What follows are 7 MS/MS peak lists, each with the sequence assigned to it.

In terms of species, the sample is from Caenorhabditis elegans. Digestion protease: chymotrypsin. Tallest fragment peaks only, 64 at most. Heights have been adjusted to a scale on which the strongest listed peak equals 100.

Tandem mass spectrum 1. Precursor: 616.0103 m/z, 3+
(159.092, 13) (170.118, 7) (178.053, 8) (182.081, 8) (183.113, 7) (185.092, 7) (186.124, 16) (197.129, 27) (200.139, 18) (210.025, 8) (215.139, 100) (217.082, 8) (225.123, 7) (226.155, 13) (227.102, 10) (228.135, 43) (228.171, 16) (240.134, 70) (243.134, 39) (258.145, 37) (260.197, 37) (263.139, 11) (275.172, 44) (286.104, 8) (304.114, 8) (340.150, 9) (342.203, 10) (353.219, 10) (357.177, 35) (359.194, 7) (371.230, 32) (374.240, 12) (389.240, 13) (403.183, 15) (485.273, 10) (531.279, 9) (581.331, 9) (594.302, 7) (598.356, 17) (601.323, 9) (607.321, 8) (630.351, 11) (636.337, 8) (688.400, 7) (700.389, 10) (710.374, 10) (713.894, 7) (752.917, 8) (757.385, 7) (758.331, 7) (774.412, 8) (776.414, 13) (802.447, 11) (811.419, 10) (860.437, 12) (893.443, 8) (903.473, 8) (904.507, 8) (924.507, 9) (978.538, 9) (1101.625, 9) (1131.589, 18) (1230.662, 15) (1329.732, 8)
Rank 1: EIVEKETLKSSEVVKQ
Probability: 0.90
Molecular formula: C80H140N20O29
Termini: one end was not made by the enzyme
Residues the ladder does not order: E1-I2, K5-L8, S10-V13, K15-Q16
Ions assigned: 215.139 -> a(2), 225.123 -> b(2)-H2O, 243.134 -> b(2), 258.145 -> y(2)-NH3, 275.172 -> y(2), 286.104 -> int. SSE-H2O, 304.114 -> int. SSE, 342.203 -> b(3), 359.194 -> int. KET, 374.240 -> y(3), 403.183 -> int. SSEV, 581.331 -> b(5)-H2O, 688.400 -> y(12) 2+, 710.374 -> b(6)-H2O, 752.917 -> y(13) 2+, 776.414 -> y(7), 802.447 -> y(14) 2+, 811.419 -> b(7)-H2O, 904.507 -> y(8), 924.507 -> b(8)-H2O, 1101.625 -> y(10)-NH3, 1230.662 -> y(11)-NH3

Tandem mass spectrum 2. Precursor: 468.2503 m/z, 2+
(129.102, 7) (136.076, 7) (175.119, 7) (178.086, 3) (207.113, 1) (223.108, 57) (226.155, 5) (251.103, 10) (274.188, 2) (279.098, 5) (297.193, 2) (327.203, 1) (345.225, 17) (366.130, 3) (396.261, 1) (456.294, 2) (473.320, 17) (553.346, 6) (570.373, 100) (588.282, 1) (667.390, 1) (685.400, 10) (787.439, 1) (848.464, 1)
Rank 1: SYDPKAVR
Probability: 0.99
Molecular formula: C41H66N12O13
Termini: one end was not made by the enzyme
Residues the ladder does not order: none
Ions assigned: 136.076 -> imm(Y), 175.119 -> y(1), 223.108 -> a(2), 226.155 -> int. PK, 251.103 -> b(2), 274.188 -> y(2), 279.098 -> int. YD, 297.193 -> int. PKA, 345.225 -> y(3), 366.130 -> b(3), 396.261 -> int. PKAV, 456.294 -> y(4)-NH3, 473.320 -> y(4), 553.346 -> y(5)-NH3, 570.373 -> y(5), 667.390 -> y(6)-H2O, 685.400 -> y(6), 848.464 -> y(7)

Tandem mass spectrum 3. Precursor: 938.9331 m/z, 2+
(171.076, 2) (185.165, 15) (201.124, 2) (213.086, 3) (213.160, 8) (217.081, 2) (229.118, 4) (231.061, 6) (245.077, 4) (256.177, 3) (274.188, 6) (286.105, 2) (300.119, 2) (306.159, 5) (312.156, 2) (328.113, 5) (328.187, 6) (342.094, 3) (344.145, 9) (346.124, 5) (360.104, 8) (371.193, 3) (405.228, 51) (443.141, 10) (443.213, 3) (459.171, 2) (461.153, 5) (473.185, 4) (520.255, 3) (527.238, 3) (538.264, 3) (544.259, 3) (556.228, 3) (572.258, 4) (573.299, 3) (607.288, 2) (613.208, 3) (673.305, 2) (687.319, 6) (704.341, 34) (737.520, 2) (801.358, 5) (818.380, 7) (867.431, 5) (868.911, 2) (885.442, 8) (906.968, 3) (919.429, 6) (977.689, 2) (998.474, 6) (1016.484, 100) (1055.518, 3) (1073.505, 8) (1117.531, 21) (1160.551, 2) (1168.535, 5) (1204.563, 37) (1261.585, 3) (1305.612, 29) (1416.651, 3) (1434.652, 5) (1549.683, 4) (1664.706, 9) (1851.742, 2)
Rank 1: VLDDETSTPTNPSDVRM
Probability: 0.99
Molecular formula: C76H125N21O32S
Termini: one end was not made by the enzyme
Residues the ladder does not order: V1-L2, R16-M17
Ions assigned: 185.165 -> a(2), 201.124 -> int. LD-CO, 213.160 -> b(2), 217.081 -> int. DE-CO, 229.118 -> int. LD, 231.061 -> int. DD, 245.077 -> int. DE, 256.177 -> int. VR, 300.119 -> int. PSD, 306.159 -> y(2), 328.113 -> int. DET-H2O, 328.187 -> b(3), 342.094 -> int. DDE-H2O, 344.145 -> int. LDD, 346.124 -> int. DET, 360.104 -> int. DDE, 405.228 -> y(3), 443.213 -> b(4), 461.153 -> int. DDET, 473.185 -> int. LDDE, 520.255 -> y(4), 544.259 -> a(5), 572.258 -> b(5), 607.288 -> y(5), 673.305 -> b(6), 687.319 -> y(6)-NH3, 704.341 -> y(6), 801.358 -> y(7)-NH3, 818.380 -> y(7), 919.429 -> y(8), 998.474 -> y(9)-H2O, 1016.484 -> y(9), 1117.531 -> y(10), 1204.563 -> y(11), 1305.612 -> y(12), 1416.651 -> y(13)-H2O, 1434.652 -> y(13), 1549.683 -> y(14), 1664.706 -> y(15)

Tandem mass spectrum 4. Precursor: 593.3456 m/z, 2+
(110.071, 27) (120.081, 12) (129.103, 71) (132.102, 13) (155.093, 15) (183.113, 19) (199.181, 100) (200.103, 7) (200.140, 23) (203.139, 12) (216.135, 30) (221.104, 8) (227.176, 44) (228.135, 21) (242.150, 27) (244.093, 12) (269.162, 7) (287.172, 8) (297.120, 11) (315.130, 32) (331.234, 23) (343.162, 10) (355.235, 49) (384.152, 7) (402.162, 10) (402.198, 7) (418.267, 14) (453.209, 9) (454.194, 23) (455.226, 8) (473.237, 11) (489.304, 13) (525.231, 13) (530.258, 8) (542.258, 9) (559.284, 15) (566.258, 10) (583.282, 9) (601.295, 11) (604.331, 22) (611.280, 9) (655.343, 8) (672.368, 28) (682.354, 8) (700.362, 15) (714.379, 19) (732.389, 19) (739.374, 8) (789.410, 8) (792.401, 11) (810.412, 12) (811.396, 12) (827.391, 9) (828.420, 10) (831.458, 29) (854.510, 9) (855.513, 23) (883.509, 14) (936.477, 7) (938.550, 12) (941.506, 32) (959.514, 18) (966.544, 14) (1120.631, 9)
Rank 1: LLQVQDASKAI
Probability: 0.99
Molecular formula: C52H92N14O17
Termini: one end was not made by the enzyme
Residues the ladder does not order: none
Ions assigned: 132.102 -> y(1), 199.181 -> a(2), 203.139 -> y(2), 227.176 -> b(2), 269.162 -> int. ASK-H2O, 287.172 -> int. ASK, 315.130 -> int. QDA, 331.234 -> y(3), 343.162 -> int. VQD, 355.235 -> b(3), 402.162 -> int. QDAS, 402.198 -> int. DASK, 418.267 -> y(4), 489.304 -> y(5), 604.331 -> y(6), 714.379 -> y(7)-H2O, 732.389 -> y(7), 831.458 -> y(8), 941.506 -> y(9)-H2O, 959.514 -> y(9)

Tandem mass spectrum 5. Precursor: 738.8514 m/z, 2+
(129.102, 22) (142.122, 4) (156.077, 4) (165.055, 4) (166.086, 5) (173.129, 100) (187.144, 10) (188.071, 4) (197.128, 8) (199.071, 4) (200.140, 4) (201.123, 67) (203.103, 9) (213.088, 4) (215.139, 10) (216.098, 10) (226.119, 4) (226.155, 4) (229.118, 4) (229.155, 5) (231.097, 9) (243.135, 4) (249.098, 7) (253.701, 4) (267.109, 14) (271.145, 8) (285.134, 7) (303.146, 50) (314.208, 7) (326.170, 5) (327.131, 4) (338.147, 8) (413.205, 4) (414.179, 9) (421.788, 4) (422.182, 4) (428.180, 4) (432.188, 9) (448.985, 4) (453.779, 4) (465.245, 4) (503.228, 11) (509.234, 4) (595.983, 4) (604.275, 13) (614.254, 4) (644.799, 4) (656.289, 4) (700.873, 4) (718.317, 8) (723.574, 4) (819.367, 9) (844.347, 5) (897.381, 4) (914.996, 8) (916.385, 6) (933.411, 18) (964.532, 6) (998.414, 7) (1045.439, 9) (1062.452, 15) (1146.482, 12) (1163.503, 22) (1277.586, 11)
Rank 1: SIITENTNTAEHF
Probability: 0.99
Molecular formula: C63H97N17O24
Termini: one end was not made by the enzyme
Residues the ladder does not order: S1-I2
Ions assigned: 166.086 -> y(1), 173.129 -> a(2), 187.144 -> int. IT-CO, 197.128 -> int. IT-H2O, 201.123 -> b(2), 203.103 -> int. TE-CO, 213.088 -> int. TE-H2O, 215.139 -> int. IT, 216.098 -> int. NT, 231.097 -> int. TE, 249.098 -> int. EH-H2O, 267.109 -> int. EH, 285.134 -> y(2)-H2O, 303.146 -> y(2), 314.208 -> b(3), 338.147 -> int. AEH, 414.179 -> y(3)-H2O, 432.188 -> y(3), 503.228 -> y(4), 604.275 -> y(5), 718.317 -> y(6), 819.367 -> y(7), 916.385 -> y(8)-NH3, 933.411 -> y(8), 1045.439 -> y(9)-NH3, 1062.452 -> y(9), 1146.482 -> y(10)-NH3, 1163.503 -> y(10)

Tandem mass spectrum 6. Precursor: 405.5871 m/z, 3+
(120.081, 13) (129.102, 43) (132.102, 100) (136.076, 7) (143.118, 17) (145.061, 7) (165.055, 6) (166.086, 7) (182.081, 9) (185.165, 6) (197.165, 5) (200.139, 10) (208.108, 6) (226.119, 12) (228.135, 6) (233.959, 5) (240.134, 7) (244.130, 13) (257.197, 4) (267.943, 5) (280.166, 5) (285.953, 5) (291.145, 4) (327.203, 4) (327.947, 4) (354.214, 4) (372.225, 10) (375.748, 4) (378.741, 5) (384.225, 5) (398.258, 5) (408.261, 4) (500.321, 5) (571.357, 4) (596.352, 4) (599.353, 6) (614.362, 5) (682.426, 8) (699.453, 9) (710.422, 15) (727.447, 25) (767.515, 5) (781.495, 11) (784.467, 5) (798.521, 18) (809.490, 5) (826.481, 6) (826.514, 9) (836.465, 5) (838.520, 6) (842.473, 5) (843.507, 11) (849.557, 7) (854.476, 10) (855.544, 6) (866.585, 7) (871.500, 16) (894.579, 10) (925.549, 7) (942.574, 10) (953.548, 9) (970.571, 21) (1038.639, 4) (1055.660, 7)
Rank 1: KDKKNLVSGIL
Probability: 0.99
Molecular formula: C54H99N15O16
Termini: one end was not made by the enzyme
Residues the ladder does not order: K1-D2, S8-G9
Ions assigned: 132.102 -> y(1), 226.119 -> b(2)-H2O, 244.130 -> b(2), 327.203 -> int. NLV, 354.214 -> b(3)-H2O, 372.225 -> b(3), 500.321 -> b(4), 596.352 -> b(5)-H2O, 614.362 -> b(5), 699.453 -> a(6), 710.422 -> b(6)-NH3, 727.447 -> b(6), 798.521 -> a(7), 809.490 -> b(7)-NH3, 826.514 -> b(7), 942.574 -> a(9), 953.548 -> b(9)-NH3, 970.571 -> b(9)

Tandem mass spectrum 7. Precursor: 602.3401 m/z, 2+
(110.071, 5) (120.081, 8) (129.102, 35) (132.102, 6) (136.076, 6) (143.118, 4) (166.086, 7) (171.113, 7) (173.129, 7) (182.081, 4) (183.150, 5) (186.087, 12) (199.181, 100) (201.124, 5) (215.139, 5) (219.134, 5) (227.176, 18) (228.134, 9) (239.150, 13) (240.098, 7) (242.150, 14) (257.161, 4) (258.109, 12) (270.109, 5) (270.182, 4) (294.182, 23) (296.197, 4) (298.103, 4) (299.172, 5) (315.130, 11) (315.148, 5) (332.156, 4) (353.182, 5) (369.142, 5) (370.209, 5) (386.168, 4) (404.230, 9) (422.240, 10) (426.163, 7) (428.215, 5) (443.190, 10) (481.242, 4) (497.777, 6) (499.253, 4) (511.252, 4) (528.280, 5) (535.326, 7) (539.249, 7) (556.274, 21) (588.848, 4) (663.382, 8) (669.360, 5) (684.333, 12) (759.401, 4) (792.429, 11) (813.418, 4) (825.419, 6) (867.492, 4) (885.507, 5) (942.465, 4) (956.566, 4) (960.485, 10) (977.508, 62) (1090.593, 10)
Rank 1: IIGQEQLQKF
Probability: 0.99
Molecular formula: C55H90N14O16
Termini: one end was not made by the enzyme
Residues the ladder does not order: G3-Q4
Ions assigned: 120.081 -> imm(F), 143.118 -> int. IG-CO, 166.086 -> y(1), 171.113 -> int. IG, 186.087 -> int. GQ, 199.181 -> a(2), 227.176 -> b(2), 240.098 -> int. QE-H2O, 242.150 -> int. QL, 257.161 -> int. QK, 258.109 -> int. QE, 294.182 -> y(2), 299.172 -> int. IGQ, 315.130 -> int. GQE, 370.209 -> int. QLQ, 386.168 -> int. QEQ, 404.230 -> y(3)-H2O, 422.240 -> y(3), 428.215 -> int. IGQE, 443.190 -> int. GQEQ, 499.253 -> int. QEQL, 535.326 -> y(4), 663.382 -> y(5), 669.360 -> b(6), 792.429 -> y(6), 960.485 -> y(8)-NH3, 977.508 -> y(8), 1090.593 -> y(9)